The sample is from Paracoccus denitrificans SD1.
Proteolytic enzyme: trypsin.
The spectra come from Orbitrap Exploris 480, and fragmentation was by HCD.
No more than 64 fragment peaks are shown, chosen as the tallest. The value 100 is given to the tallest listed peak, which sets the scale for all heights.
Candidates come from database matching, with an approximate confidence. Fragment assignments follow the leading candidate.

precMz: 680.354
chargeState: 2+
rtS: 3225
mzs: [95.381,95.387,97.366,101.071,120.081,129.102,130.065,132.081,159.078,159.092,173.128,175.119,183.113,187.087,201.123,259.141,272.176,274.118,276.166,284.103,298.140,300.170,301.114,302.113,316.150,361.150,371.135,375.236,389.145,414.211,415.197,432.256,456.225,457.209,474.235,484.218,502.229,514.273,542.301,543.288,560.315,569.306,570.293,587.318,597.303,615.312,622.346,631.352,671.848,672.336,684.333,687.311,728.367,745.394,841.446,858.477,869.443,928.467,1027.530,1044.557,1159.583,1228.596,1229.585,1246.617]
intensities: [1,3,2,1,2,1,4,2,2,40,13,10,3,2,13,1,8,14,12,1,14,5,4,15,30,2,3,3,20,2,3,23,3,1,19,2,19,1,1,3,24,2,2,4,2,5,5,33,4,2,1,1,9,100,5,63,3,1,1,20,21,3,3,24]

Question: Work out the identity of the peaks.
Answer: y1 +R = 175.119 | y2 +T = 276.166 | y3 +V = 375.236 | y4 +G = 432.256 | y5 +Q = 560.315 | y6 +A = 631.352 | y7 +N = 745.394 | y8 +L = 858.477 | y9 +W = 1044.557 | y10 +D = 1159.583 | y11 +S = 1246.617 | b2 +IS = 201.123 | b3 +D = 316.150 | b4 +W = 502.229 | b5 +L = 615.312 | y2-NH3 = 259.141 | y5-H2O = 542.301 | y5-NH3 = 543.288 | y7-NH3 = 728.367 | y8-NH3 = 841.446 | y9-NH3 = 1027.530 | y9-NH3++ = 514.273 | y11-H2O = 1228.596 | y11-NH3 = 1229.585 | b2-H2O = 183.113 | b3-H2O = 298.140 | b4-H2O = 484.218 | b5-H2O = 597.303 | a2 = 173.128 | a4 = 474.235 | a5 = 587.318 | WL-CO internal = 272.176 | DW-CO internal = 274.118 | WL internal = 300.170 | DW internal = 302.113 | SDW-H2O internal = 371.135 | SDW internal = 389.145 | WLN internal = 414.211 | DWL internal = 415.197 | imm Q = 101.071 | imm W = 159.092

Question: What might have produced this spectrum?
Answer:
1) ISDWLNAQGVTR (0.99)